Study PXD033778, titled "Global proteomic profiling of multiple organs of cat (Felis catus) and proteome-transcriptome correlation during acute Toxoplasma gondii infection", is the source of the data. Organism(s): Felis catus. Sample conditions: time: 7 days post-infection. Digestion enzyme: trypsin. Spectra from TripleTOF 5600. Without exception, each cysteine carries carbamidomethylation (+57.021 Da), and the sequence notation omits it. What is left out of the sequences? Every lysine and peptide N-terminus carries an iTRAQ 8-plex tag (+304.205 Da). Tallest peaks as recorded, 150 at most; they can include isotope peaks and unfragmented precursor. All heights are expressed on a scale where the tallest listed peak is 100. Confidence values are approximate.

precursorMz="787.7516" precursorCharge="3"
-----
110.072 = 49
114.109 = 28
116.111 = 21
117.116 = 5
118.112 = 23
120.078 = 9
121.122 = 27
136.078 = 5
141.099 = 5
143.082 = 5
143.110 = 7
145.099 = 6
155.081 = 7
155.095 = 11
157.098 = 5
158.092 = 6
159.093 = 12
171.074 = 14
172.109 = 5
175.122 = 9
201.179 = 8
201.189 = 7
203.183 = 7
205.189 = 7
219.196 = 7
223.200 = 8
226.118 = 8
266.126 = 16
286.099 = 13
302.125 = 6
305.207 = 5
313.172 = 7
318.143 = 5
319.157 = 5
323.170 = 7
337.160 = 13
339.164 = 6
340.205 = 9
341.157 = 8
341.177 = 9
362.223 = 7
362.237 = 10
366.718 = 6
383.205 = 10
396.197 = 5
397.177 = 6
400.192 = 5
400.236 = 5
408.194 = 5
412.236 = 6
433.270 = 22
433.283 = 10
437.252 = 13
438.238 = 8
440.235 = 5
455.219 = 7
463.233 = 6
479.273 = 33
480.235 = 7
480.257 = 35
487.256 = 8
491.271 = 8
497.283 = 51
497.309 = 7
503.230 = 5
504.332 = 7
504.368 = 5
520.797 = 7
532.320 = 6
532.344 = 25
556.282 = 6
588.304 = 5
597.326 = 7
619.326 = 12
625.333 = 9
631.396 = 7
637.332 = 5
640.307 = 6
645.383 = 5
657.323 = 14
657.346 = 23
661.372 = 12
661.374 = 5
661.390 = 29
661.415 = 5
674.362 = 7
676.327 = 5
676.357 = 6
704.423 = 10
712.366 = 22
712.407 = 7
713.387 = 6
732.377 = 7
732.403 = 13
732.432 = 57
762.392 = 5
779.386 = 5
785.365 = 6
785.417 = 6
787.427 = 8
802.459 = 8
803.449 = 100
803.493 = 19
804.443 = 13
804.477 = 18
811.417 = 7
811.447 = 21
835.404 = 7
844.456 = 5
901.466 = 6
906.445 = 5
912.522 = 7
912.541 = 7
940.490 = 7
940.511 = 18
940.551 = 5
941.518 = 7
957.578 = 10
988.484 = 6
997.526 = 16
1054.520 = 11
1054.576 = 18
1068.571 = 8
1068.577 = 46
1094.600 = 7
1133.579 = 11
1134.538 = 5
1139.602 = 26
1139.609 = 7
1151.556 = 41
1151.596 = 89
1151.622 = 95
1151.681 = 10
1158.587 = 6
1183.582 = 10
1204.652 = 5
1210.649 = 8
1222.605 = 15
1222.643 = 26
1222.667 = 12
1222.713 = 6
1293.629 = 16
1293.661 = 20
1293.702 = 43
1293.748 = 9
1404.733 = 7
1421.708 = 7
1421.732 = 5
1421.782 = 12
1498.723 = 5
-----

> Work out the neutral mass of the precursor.
By the relation M = (m/z − 1.00728) × 3, M is 2360.233 Da.

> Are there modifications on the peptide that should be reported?
The answer is no.

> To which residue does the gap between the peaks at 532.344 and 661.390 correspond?
Here the gap is 129.046, a match for glutamate (E) with its residue mass of 129.043.

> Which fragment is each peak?
175.122 -> y1 +R, 400.236 -> y4 +PGA, 497.283 -> y5 +P, 625.333 -> y6 +Q, 313.172 -> y6²⁺, 712.366 -> y7 +S, 811.447 -> y8 +V, 997.526 -> y9 +W, 1151.596 -> y11 +PG, 1222.643 -> y12 +A, 1293.661 -> y13 +A, 1421.708 -> y14 +Q, 362.237 -> b1 +G, 433.270 -> b2 +A, 532.344 -> b3 +V, 661.390 -> b4 +E, 732.432 -> b5 +A, 803.449 -> b6 +A, 940.511 -> b7 +H, 1068.577 -> b8 +Q, 1139.609 -> b9 +A, 1210.649 -> b10 +A, 158.092 -> y1-NH3, 383.205 -> y4-NH3, 480.257 -> y5-NH3, 1133.579 -> y11-H2O, 906.445 -> y18-H2O²⁺, 597.326 -> b10-NH3²⁺, 674.362 -> b12-NH3²⁺, 704.423 -> a5, 912.522 -> a7, 143.082 -> internal AA, 155.081 -> internal PG, 226.118 -> internal QP, 266.126 -> internal HQ, 323.170 -> internal QPP, 337.160 -> internal AHQ, 110.072 -> H immonium, 159.093 -> W immonium, 114.109 -> tag reporter, 116.111 -> tag reporter, 117.116 -> tag reporter, 118.112 -> tag reporter, 121.122 -> tag reporter, 941.518 -> b7 isotope

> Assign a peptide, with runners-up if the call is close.
1. GAVEAAHQAAPGWVSQPPGAR 99%

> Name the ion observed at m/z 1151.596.
m/z 1151.596, ion y11, the last 11 residues (PGWVSQPPGAR), charge 1+.

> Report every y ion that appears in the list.
y1, y4, y5, y6, y7, y8, y9, y11, y12, y13 and y14.

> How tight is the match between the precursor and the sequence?
m/z (calc) = 787.7504; error = +1.6 ppm.

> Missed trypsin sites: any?
Zero.